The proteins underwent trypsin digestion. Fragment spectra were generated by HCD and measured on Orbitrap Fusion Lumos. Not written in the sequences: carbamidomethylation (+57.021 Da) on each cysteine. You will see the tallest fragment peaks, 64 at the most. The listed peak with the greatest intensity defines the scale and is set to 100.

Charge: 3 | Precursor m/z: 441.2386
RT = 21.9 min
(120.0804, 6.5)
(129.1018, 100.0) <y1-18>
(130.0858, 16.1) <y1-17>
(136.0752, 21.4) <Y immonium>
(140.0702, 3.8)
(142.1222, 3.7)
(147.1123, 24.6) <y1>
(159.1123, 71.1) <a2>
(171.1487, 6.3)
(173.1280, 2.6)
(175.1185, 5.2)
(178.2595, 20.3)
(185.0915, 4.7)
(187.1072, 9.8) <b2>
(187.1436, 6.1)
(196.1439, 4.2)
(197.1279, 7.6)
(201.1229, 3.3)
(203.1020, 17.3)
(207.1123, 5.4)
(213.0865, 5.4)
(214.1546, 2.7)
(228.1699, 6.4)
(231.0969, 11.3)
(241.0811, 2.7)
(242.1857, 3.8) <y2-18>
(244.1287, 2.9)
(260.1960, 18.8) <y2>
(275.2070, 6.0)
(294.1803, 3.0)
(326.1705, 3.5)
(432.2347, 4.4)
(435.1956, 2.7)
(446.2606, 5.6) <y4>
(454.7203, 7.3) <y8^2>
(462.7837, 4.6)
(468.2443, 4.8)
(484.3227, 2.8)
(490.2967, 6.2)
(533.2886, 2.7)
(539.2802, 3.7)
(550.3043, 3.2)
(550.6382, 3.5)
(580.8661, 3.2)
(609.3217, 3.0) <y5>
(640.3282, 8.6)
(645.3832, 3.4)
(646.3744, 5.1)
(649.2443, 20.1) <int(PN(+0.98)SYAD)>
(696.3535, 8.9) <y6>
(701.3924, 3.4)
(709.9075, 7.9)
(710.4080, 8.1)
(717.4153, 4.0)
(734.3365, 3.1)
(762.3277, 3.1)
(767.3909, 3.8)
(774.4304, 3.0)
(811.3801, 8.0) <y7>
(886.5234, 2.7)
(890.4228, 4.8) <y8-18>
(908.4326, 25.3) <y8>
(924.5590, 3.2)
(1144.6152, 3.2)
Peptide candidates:
* SVVKPN(+0.98)SYADIK 99%
Calculated mass: 1320.6925 Da
Error: +1.1 ppm
Intensity explained: 59%
Backbone bonds with an ion: 8 of 11
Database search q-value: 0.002
Neutral mass: 1320.694 Da